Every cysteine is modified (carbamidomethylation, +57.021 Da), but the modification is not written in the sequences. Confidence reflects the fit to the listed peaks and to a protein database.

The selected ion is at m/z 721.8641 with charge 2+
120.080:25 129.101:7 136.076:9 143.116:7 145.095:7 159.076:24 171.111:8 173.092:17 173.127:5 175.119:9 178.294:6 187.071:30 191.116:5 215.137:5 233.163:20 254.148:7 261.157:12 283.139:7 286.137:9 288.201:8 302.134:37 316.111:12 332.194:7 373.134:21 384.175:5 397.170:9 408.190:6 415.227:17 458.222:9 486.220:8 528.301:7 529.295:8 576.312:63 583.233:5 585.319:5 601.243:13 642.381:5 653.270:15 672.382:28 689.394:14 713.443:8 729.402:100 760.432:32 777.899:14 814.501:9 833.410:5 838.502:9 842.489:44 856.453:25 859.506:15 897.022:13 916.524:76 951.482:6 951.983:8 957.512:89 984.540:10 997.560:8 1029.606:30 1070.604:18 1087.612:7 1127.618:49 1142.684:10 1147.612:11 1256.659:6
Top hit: DAEGLDIGPWTLR (99%)
Modified residues: none
Precursor mass error: -4.5 ppm
Backbone bonds with an ion: 9 of 12
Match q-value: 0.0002
Neutral mass: 1441.714 Da
Peak annotations:
  143.12 internal-GL-28
  159.08 a2
  171.11 internal-GL
  175.12 y1
  187.07 b2
  215.14 internal-TL
  286.14 internal-GLD
  288.20 y2
  316.11 b3
  373.13 b4
  458.22 a5
  486.22 b5
  583.23 b6-18
  601.24 b6
  672.38 y5
  729.40 y6
  842.49 y7
  957.51 y8
  1070.60 y9
  1127.62 y10
  1256.66 y11

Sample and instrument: The digesting enzyme was trypsin. Spectra were acquired by HCD fragmentation; the instrument was LTQ Orbitrap Elite.